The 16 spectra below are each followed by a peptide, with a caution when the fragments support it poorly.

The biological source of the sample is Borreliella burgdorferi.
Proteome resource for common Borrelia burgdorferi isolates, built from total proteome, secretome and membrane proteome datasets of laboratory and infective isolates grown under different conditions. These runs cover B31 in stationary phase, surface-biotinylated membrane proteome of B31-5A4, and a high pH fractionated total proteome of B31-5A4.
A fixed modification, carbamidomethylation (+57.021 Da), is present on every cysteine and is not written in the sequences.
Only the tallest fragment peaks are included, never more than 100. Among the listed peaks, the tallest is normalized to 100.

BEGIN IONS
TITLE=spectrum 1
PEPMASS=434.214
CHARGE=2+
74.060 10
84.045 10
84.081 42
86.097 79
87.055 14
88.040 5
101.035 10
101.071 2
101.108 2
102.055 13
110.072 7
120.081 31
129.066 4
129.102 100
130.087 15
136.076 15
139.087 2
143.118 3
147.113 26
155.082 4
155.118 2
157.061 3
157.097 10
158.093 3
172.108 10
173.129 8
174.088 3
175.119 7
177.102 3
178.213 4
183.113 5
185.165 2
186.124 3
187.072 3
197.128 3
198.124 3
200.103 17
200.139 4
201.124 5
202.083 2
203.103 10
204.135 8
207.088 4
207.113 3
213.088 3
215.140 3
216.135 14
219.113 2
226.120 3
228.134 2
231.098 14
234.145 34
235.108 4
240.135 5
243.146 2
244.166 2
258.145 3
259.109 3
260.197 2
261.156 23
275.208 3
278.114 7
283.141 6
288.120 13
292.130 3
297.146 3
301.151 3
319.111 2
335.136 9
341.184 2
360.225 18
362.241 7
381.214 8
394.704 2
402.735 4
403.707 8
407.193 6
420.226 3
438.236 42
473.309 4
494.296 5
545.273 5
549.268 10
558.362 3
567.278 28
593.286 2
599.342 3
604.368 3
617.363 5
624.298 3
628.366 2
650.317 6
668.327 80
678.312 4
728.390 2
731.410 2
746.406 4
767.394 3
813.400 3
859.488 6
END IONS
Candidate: (+42.01)-GVTEGFSK isolated at M+1 (fairly high)
Monoisotopic mass: 865.4181 Da
Residues the ladder does not order: none
Annotation: immonium T at 74.060 | immonium E-H2O at 84.045 | immonium K-NH3 at 84.081 | immonium K at 101.108 | immonium E at 102.055 | immonium F at 120.081 | y1-H2O at 129.102 | y1-NH3 at 130.087 | y1 at 147.113 | y2-H2O at 216.135 | y2 at 234.145 | int. TEG at 288.120 | int. GFS at 292.130 | y3 at 381.214 | y4-H2O at 420.226 | y4 at 438.236 | y5-H2O at 549.268 | y5 at 567.278 | y6-H2O at 650.317 | y6 at 668.327 | y7 at 767.394

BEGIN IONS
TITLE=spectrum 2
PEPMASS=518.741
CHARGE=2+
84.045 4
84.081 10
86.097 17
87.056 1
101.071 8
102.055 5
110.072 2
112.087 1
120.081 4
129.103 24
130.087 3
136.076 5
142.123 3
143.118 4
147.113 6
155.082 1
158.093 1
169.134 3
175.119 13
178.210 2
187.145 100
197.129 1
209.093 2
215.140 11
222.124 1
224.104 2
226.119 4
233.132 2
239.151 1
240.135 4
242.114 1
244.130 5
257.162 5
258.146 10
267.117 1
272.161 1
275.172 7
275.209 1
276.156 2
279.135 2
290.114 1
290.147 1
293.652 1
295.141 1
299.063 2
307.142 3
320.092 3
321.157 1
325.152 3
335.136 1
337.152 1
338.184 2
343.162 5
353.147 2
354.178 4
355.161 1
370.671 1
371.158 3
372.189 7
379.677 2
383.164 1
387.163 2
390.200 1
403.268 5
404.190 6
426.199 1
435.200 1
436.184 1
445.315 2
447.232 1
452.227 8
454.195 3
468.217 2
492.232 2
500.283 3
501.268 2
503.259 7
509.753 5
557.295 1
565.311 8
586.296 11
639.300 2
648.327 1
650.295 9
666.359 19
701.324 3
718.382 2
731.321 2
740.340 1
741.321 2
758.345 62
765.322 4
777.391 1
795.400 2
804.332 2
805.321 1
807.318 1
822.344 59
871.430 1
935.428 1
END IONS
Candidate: TIGDM(+15.99)VNDR (high)
Monoisotopic mass: 1035.4655 Da
Residues the ladder does not order: none
Annotation: immonium L/I at 86.097 | immonium N at 87.056 | immonium R-NH3 at 112.087 | y1-NH3 at 158.093 | y1 at 175.119 | a2 at 187.145 | b2-H2O at 197.129 | b2 at 215.140 | b3 at 272.161 | y2 at 290.147 | int. GDM(+15.99) at 320.092 | y6++ at 383.164 | y3-NH3 at 387.163 | y3 at 404.190 | y8++ at 468.217 | y4 at 503.259 | y5-CH4SO at 586.296 | y5 at 650.295 | y6-CH4SO at 701.324 | y7-CH4SO at 758.345 | y6 at 765.322 | y7-H2O at 804.332 | y7-NH3 at 805.321 | y7 at 822.344 | y8-CH4SO at 871.430 | y8 at 935.428

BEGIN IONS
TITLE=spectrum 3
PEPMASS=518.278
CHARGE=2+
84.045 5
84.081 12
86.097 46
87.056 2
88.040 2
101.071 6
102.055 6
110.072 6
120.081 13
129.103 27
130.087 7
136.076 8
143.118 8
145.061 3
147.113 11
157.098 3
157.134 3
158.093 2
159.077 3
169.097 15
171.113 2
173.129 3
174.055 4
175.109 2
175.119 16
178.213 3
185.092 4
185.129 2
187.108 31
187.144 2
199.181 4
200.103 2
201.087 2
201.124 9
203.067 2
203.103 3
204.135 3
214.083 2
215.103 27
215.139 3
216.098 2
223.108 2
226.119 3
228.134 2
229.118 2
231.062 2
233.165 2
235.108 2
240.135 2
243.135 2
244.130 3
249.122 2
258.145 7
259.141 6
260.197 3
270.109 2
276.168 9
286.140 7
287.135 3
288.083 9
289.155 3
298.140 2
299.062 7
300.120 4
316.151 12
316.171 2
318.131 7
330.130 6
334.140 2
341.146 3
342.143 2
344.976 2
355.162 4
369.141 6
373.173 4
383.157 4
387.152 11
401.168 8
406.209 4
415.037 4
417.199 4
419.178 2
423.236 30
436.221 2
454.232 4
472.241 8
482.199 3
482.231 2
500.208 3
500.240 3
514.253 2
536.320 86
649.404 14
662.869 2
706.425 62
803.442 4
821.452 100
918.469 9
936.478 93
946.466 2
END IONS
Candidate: VDN(+0.98)GILFTR (high)
Monoisotopic mass: 1034.5397 Da
Residues the ladder does not order: none
Annotation: immonium L/I at 86.097 | immonium D at 88.040 | immonium F at 120.081 | int. GI-CO at 143.118 | y1-NH3 at 158.093 | int. GI at 171.113 | y1 at 175.119 | a2 at 187.108 | int. DN(+0.98)-CO at 203.067 | b2 at 215.103 | int. DN(+0.98) at 231.062 | int. FT at 249.122 | y2-NH3 at 259.141 | y2 at 276.168 | int. N(+0.98)GI at 286.140 | int. DN(+0.98)G at 288.083 | b3 at 330.130 | b4-H2O at 369.141 | b4 at 387.152 | int. DN(+0.98)GI at 401.168 | y3-NH3 at 406.209 | y3 at 423.236 | a5 at 472.241 | b5 at 500.240 | y4 at 536.320 | y5 at 649.404 | y6 at 706.425 | y7-H2O at 803.442 | y7 at 821.452 | y8-H2O at 918.469 | y8 at 936.478

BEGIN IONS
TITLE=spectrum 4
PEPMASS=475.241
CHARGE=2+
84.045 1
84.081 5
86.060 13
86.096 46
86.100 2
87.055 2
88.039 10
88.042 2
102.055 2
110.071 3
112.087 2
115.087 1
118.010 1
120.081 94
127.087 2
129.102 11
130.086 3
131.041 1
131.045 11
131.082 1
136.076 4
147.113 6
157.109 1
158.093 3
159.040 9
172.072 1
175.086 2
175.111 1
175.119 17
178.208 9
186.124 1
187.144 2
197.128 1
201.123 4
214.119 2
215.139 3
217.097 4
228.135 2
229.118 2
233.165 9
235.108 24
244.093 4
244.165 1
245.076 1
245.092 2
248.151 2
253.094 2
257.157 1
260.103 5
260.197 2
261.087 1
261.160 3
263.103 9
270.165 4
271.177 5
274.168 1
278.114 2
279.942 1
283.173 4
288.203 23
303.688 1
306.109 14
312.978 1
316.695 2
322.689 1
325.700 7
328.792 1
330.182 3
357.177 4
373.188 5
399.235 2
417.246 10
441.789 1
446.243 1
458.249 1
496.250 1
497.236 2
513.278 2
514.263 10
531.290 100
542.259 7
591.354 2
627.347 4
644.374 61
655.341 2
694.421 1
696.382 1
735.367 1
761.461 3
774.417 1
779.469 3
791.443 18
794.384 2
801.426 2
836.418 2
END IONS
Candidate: (+42.01)-DFINELR isolated at M+1 (fairly high)
Monoisotopic mass: 947.4712 Da
Residues the ladder does not order: none
Annotation: immonium E-H2O at 84.045 | immonium L/I at 86.096 | immonium N at 87.055 | immonium D at 88.039 | immonium E at 102.055 | immonium R-NH3 at 112.087 | immonium F at 120.081 | y1-H2O at 157.109 | y1-NH3 at 158.093 | y1 at 175.119 | int. IN at 228.135 | int. FI-CO at 233.165 | int. NE at 244.093 | int. NE iso1 at 245.092 | int. FI at 261.160 | y2-NH3 at 271.177 | y2 at 288.203 | y5++ at 322.689 | int. INE at 357.177 | y3-H2O at 399.235 | y3 at 417.246 | y4-H2O at 513.278 | y4-NH3 at 514.263 | y4 at 531.290 | y5-NH3 at 627.347 | y5 at 644.374 | y6-NH3 at 774.417 | y6 at 791.443

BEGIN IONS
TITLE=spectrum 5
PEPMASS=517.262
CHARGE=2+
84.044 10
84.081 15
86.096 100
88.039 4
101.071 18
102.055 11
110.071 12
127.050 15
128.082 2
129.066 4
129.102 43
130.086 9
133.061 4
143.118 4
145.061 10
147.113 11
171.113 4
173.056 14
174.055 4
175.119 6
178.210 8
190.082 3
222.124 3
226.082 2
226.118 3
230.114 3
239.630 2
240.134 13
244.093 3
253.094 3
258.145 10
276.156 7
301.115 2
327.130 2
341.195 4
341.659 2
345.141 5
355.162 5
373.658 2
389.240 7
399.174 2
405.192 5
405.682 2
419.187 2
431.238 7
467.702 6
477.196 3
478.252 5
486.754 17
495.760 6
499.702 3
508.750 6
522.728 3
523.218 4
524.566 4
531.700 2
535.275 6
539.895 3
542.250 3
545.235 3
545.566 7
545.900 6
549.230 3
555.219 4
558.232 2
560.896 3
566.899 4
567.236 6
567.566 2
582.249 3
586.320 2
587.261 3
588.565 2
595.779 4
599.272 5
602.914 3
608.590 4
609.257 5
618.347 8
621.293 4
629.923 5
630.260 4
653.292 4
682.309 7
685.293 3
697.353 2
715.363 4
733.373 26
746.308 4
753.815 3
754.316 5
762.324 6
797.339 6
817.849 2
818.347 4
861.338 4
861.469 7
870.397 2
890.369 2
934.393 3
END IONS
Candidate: (+42.01)-EKDTQIEK isolated at M+1 (fairly high)
Monoisotopic mass: 1031.5135 Da
Residues the ladder does not order: T4-Q5
Annotation: immonium E-H2O at 84.044 | immonium K-NH3 at 84.081 | immonium L/I at 86.096 | immonium D at 88.039 | immonium Q at 101.071 | immonium E at 102.055 | y1-H2O at 129.102 | y1-NH3 at 130.086 | y1 at 147.113 | y2-H2O at 258.145 | y2 at 276.156 | int. DTQ-H2O at 327.130 | int. DTQ at 345.141 | y3 at 389.240 | y7++ at 431.238 | y5 at 618.347 | y6-H2O at 715.363 | y6 at 733.373 | y7 at 861.469

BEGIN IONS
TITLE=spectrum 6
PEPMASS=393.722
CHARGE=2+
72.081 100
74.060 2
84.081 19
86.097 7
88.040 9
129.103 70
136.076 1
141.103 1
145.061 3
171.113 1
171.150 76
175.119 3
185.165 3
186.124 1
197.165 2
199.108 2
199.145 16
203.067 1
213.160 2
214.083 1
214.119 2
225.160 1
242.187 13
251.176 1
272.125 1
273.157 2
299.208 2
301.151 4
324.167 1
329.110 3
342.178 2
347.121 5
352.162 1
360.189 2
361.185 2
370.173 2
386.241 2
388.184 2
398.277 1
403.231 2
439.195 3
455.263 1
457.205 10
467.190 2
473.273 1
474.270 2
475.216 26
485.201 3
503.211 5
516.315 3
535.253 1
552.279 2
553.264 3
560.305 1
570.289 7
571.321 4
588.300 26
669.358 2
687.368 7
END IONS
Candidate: VLVN(+0.98)NQV (fairly high) / VLVNN(+0.98)QV (very low)
Monoisotopic mass: 785.4283 Da
Residues the ladder does not order: N5-Q6
Annotation, taking the likeliest candidate: immonium V at 72.081 | immonium L/I at 86.097 | a2 at 185.165 | b2 at 213.160 | y3-H2O at 342.178 | y3 at 360.189 | y4-H2O at 457.205 | y4 at 475.216 | b6 at 669.358 | y6 at 687.368

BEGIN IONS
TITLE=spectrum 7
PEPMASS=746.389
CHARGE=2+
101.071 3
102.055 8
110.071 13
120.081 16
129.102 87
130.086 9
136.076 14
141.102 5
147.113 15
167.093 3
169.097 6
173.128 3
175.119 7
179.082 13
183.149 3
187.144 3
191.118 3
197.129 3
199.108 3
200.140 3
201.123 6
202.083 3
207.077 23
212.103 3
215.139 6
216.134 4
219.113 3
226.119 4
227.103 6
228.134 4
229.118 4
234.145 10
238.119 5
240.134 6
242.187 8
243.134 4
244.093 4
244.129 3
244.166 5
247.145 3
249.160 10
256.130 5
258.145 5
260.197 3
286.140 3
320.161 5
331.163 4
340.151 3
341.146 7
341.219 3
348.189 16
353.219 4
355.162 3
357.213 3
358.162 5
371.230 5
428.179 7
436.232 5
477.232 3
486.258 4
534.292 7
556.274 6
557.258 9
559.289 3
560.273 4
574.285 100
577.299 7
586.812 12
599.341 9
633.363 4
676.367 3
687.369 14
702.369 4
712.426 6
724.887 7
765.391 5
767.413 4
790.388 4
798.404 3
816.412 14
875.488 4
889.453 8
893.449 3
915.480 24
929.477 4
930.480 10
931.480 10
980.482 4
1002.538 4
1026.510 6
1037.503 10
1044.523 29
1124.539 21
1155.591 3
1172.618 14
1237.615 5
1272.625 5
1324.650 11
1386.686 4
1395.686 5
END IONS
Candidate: (+42.01)-YLKEVEIPENSK isolated at M+1 (fairly high)
Monoisotopic mass: 1489.7664 Da
Residues the ladder does not order: Y1-L2
Annotation: immonium E at 102.055 | y1-H2O at 129.102 | y1-NH3 at 130.086 | immonium Y at 136.076 | y1 at 147.113 | y2-H2O at 216.134 | y2 at 234.145 | y3-NH3 at 331.163 | int. EVE-H2O at 340.151 | int. PEN at 341.146 | y3 at 348.189 | int. LKE-H2O at 353.219 | int. KEV at 357.213 | int. EVE at 358.162 | int. LKE at 371.230 | int. PENS at 428.179 | y4 at 477.232 | int. KEVE at 486.258 | y5-H2O at 556.274 | y5-NH3 at 557.258 | y5 at 574.285 | y10++ at 586.812 | y6 at 687.369 | y7-H2O at 798.404 | y7 at 816.412 | y8 at 915.480 | y9-H2O at 1026.510 | y9 at 1044.523 | y10-NH3 at 1155.591 | y10 at 1172.618

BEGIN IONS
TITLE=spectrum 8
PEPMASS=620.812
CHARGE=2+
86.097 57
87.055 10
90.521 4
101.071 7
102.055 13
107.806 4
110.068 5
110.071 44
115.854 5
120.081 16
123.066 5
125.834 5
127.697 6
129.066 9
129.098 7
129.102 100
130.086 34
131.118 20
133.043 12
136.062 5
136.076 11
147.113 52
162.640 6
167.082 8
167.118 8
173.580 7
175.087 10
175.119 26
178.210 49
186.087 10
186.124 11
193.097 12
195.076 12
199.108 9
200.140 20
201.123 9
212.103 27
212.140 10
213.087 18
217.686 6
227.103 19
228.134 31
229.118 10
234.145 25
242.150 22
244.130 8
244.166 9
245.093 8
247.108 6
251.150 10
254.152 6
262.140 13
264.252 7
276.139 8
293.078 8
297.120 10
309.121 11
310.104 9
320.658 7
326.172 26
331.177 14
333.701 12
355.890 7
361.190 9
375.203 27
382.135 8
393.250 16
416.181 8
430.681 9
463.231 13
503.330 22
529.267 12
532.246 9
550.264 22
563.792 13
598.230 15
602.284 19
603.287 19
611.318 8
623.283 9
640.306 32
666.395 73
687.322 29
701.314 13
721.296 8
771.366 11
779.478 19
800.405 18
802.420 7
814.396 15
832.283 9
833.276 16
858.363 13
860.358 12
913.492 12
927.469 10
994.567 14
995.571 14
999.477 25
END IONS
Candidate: NPDLIHSNW(+15.99)K isolated at M+1 (high)
Monoisotopic mass: 1238.6044 Da
Residues the ladder does not order: N1-P2, N8-W9
Annotation: immonium L/I at 86.097 | a1 at 87.055 | immonium H at 110.071 | y1-H2O at 129.102 | y1-NH3 at 130.086 | y1 at 147.113 | b2-NH3 at 195.076 | b2 at 212.103 | b3-H2O at 309.121 | b3-NH3 at 310.104 | int. PDL at 326.172 | y2-H2O at 331.177 | y3 at 463.231 | y4-H2O at 532.246 | y4 at 550.264 | y5 at 687.322 | y6 at 800.405 | y7 at 913.492

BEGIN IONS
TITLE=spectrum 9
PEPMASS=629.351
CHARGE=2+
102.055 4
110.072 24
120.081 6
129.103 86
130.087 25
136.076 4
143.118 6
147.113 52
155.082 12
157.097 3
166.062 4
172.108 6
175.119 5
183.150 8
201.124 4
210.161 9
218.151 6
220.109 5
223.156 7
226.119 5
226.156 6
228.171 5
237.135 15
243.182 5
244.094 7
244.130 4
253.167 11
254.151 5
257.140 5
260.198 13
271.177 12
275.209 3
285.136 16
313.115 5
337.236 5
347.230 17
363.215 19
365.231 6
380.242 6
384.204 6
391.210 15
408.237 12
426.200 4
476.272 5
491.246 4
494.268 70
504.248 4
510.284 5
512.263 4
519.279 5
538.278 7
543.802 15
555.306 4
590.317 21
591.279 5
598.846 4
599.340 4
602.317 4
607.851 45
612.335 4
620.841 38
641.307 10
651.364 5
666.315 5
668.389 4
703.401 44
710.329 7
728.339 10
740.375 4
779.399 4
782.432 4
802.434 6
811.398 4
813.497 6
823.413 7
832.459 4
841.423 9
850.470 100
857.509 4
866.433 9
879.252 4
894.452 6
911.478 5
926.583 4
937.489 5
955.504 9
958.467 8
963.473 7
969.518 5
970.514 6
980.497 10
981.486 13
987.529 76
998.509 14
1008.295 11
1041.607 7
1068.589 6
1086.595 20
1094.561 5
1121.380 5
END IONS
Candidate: not identified

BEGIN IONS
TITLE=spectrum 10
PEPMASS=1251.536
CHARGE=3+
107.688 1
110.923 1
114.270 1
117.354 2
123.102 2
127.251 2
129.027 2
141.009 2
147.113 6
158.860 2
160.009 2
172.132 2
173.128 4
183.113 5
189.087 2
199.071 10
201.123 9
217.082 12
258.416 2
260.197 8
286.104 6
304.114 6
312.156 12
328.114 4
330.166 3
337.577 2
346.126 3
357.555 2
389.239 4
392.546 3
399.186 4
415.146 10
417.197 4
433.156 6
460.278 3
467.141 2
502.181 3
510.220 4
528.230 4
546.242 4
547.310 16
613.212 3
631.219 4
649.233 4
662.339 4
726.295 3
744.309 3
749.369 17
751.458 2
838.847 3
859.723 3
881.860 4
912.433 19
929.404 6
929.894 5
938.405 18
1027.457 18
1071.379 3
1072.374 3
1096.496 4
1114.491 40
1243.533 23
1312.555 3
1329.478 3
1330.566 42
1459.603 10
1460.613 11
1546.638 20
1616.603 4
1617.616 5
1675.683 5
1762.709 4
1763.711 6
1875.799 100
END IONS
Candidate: none found

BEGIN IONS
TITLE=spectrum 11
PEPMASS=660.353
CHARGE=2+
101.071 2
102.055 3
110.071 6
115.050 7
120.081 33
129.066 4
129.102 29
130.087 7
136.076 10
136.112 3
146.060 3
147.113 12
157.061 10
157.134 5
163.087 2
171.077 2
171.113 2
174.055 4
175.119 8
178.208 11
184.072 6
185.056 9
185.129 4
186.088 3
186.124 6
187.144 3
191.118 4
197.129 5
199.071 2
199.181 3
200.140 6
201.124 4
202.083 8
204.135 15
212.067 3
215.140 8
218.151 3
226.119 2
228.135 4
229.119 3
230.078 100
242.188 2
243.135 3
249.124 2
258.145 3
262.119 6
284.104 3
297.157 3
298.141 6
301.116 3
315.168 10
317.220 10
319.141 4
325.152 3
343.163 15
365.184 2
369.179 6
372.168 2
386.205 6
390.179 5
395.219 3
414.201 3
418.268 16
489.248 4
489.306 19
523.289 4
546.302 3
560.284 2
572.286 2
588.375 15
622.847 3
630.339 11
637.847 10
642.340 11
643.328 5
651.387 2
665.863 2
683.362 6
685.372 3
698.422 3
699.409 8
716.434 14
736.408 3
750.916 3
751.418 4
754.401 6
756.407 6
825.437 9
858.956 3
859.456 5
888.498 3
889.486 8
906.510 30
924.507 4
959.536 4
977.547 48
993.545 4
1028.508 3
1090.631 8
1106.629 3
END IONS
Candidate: no peptide assigned

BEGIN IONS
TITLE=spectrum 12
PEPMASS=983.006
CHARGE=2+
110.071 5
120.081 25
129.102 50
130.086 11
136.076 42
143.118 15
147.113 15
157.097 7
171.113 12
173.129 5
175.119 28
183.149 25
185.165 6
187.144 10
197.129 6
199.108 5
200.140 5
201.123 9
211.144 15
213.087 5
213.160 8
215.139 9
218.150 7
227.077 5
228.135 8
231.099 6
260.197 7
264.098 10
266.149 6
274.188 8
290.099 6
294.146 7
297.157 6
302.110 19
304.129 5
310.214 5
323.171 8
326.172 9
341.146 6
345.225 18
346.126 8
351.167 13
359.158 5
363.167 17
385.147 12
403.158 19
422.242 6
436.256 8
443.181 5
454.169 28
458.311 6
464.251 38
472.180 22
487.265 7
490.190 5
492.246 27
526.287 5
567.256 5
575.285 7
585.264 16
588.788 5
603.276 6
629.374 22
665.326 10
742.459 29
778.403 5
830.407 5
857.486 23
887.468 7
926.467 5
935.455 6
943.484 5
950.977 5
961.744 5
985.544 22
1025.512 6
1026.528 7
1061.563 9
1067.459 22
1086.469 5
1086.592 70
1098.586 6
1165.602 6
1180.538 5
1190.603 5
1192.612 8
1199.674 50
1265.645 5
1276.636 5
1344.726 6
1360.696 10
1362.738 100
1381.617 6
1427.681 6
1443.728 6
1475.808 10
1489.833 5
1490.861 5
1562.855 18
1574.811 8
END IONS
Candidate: (+42.01)-SN(+0.98)GTSIYLTQDLGNIAVR (high)
Monoisotopic mass: 1963.9851 Da
Residues the ladder does not order: S1-T4, G13-N14
Annotation: immonium Y at 136.076 | int. LG-CO at 143.118 | int. LG at 171.113 | int. SI-CO at 173.129 | y1 at 175.119 | int. LT-CO at 187.144 | int. LT-H2O at 197.129 | int. NI-CO at 200.140 | int. SI at 201.123 | int. LT at 215.139 | int. NI at 228.135 | y2 at 274.188 | y3 at 345.225 | y4 at 458.311 | y6 at 629.374 | y7 at 742.459 | y8 at 857.486 | y9 at 985.544 | y10 at 1086.592 | y11 at 1199.674 | y12-H2O at 1344.726 | y12 at 1362.738 | y13 at 1475.808 | y14 at 1562.855

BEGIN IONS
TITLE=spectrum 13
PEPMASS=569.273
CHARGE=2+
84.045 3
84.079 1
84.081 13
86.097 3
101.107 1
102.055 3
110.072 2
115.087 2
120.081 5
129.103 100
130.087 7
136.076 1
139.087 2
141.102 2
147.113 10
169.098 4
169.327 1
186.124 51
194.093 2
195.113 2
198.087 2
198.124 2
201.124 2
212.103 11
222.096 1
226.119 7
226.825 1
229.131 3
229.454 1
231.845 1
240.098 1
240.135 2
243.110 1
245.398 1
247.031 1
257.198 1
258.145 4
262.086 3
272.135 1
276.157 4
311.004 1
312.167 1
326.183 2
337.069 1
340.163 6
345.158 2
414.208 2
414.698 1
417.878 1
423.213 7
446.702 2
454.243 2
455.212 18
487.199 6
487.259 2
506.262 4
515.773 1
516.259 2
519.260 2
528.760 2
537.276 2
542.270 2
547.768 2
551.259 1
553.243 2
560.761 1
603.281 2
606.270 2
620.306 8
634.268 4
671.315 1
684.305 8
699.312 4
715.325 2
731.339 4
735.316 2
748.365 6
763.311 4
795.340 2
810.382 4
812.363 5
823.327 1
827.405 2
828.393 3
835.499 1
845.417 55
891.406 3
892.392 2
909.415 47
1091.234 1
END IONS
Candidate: (+42.01)-GKPQNM(+15.99)FEK isolated at M+1 (fairly high)
Monoisotopic mass: 1135.5332 Da
Residues the ladder does not order: N5-F7
Annotation: immonium E-H2O at 84.045 | immonium K-NH3 at 84.081 | immonium K at 101.107 | immonium E at 102.055 | immonium F at 120.081 | y1-H2O at 129.103 | y1-NH3 at 130.087 | y1 at 147.113 | y2-H2O at 258.145 | y2 at 276.157 | int. PQN at 340.163 | y7-CH4SO++ at 423.213 | y7-NH3++ at 446.702 | y7++ at 455.212 | int. PQNM(+15.99) at 487.199 | y8-CH4SO++ at 487.259 | y4-CH4SO at 506.262 | y8++ at 519.260 | y5-CH4SO at 620.306 | int. PQNM(+15.99)F at 634.268 | y5 at 684.305 | y6-CH4SO at 748.365 | int. PQNM(+15.99)FE at 763.311 | y6-NH3 at 795.340 | y6 at 812.363 | y7-CH4SO at 845.417 | y7-H2O at 891.406 | y7-NH3 at 892.392 | y7 at 909.415

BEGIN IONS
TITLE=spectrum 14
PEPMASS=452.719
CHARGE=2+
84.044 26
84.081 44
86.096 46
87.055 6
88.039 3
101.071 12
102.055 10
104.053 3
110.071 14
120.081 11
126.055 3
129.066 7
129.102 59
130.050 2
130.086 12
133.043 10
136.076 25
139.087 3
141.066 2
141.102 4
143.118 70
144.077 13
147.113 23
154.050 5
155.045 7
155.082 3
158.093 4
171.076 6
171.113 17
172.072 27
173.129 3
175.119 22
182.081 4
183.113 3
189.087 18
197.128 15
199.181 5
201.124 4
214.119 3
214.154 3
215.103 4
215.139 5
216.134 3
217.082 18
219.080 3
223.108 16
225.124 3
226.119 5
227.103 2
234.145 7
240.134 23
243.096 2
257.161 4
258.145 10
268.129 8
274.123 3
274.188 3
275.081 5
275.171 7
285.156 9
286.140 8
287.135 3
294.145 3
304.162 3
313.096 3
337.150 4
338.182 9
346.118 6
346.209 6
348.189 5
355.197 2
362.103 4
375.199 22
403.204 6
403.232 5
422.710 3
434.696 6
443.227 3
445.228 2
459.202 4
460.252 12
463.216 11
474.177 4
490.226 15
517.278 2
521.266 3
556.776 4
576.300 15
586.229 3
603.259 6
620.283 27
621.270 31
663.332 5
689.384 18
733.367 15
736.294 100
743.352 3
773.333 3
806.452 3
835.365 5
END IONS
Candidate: unknown

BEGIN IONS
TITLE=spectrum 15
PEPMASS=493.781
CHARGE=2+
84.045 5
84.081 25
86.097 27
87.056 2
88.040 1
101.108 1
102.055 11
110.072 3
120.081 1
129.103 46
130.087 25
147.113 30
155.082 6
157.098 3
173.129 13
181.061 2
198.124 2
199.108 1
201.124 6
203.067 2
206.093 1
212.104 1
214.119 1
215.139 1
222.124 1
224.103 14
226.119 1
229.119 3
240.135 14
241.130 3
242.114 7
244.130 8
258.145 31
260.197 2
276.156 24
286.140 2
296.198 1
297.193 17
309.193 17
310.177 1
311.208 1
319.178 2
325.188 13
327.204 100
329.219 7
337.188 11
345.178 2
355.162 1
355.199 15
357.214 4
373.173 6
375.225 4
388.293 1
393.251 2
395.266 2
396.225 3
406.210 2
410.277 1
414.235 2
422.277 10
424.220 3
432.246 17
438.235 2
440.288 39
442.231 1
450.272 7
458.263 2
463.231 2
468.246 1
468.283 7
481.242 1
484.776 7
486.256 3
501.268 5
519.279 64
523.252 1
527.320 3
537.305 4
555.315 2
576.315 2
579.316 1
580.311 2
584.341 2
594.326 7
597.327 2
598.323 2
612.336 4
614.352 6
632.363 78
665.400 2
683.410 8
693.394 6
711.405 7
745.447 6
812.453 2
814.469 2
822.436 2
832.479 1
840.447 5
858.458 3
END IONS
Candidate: (+42.01)-QAILN(+0.98)KEK (medium) / (+42.01)-QAIN(+0.98)LKEK (very low)
Annotation, taking the likeliest candidate: immonium E-H2O at 84.045 | immonium K-NH3 at 84.081 | immonium L/I at 86.097 | immonium K at 101.108 | immonium E at 102.055 | y1-H2O at 129.103 | y1-NH3 at 130.087 | y1 at 147.113 | int. LN(+0.98)-CO at 201.124 | a2 at 214.119 | b2-H2O at 224.103 | int. LN(+0.98) at 229.119 | b2 at 242.114 | int. N(+0.98)K at 244.130 | y2-H2O at 258.145 | y2 at 276.156 | a3 at 327.204 | b3-H2O at 337.188 | int. N(+0.98)KE-H2O at 355.162 | b3 at 355.199 | int. LN(+0.98)K at 357.214 | int. N(+0.98)KE at 373.173 | a4 at 440.288 | b4-H2O at 450.272 | b4 at 468.283 | precursor-H2O++ at 484.776 | int. LN(+0.98)KE at 486.256 | y4-H2O at 501.268 | y4 at 519.279 | y5-H2O at 614.352 | y5 at 632.363 | a6 at 683.410 | b6-H2O at 693.394 | b6 at 711.405 | y6 at 745.447 | a7 at 812.453 | b7-H2O at 822.436 | b7 at 840.447

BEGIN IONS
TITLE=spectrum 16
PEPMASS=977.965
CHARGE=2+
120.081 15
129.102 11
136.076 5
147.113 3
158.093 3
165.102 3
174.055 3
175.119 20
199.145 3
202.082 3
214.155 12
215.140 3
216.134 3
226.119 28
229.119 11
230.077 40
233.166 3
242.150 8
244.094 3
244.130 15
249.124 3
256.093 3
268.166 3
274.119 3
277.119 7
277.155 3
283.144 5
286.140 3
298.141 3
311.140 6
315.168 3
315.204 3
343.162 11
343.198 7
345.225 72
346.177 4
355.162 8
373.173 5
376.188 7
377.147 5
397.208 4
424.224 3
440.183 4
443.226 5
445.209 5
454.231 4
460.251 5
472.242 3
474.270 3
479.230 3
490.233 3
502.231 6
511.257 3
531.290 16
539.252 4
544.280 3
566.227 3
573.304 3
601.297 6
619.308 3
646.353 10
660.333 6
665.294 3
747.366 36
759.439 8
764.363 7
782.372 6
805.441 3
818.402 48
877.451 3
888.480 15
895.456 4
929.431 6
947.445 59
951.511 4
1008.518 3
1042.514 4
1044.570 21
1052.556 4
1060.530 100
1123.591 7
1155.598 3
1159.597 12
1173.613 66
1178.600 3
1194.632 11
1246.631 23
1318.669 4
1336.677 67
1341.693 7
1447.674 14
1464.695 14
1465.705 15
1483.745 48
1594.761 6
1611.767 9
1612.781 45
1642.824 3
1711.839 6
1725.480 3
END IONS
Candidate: not identified